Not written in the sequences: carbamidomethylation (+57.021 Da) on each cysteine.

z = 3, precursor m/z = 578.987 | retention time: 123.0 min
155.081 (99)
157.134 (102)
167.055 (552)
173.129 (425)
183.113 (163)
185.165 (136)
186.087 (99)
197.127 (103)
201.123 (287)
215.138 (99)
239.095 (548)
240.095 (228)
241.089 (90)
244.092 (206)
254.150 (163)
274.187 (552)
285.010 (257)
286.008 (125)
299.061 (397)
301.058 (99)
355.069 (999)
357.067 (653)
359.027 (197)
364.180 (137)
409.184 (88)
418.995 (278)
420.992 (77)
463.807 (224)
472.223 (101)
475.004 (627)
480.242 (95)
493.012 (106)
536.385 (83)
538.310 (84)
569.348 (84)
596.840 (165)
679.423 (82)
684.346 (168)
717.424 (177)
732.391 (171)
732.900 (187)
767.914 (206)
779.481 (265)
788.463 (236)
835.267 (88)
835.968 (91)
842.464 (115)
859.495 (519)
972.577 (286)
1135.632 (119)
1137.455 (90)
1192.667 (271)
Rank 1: LSAGDVGYIAASIKDVR (0.99)
Modified residues: none | Elemental formula: C76H127N21O25 | Calculated monoisotopic mass: 1733.9312 Da | Share of listed intensity explained: 34% | Bonds covered: 9 of 16 | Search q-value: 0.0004 | Protein match: Elongation factor 4 (lepA, O67618) | Position in protein: 252-268 | Protein's organism: Aquifex aeolicus | Residues whose order the peaks leave open: L1-S2, G4-V6, S12-D15, V16-R17
Matched peaks: {"y2": 274.187, "y8": 859.495, "a2": 173.129, "b2": 201.123, "y9": 972.577, "y11": 1192.667, "y7": 788.463, "y15^2": 767.914, "int(AGD)": 244.092, "y6": 717.424, "y14^2": 732.391, "y11^2": 596.840, "b3-H2O": 254.150, "b2-H2O": 183.113, "y10": 1135.632, "y8-NH3": 842.464}

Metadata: In terms of species, the sample is from Aquifex aeolicus. Experimental condition: strain: VF5; material: cells; medium: SME mineral medium with H2/CO2 and thiosulfate; time: late exponential phase; extract: soluble fraction. The protease here was trypsin. Which instrument and fragmentation? Q Exactive and HCD.